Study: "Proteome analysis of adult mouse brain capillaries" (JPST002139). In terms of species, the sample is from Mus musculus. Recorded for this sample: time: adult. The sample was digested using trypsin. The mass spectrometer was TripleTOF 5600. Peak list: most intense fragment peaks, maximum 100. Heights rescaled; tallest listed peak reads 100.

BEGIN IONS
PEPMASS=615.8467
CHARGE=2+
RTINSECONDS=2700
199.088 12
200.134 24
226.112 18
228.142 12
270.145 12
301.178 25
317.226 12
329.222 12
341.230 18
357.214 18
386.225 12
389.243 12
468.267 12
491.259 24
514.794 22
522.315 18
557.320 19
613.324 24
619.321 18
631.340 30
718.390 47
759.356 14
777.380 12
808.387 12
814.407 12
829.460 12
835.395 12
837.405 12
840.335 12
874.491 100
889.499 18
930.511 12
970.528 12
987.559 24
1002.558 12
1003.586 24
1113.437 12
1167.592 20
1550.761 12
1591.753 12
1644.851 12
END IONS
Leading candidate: GSVIGVVQMVNK
Estimated confidence: firm, 99%
Molecular formula: C53H95N15O16S
Cleavages seen: 6 of 11
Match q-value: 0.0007
Residues whose order the peaks leave open: G1-V3, G5-V6, M9-V10, N11-K12
Peak labels:
491.259,y4
619.321,y5
718.390,y6
874.491,y8
987.559,y9
357.214,b4
970.528,b10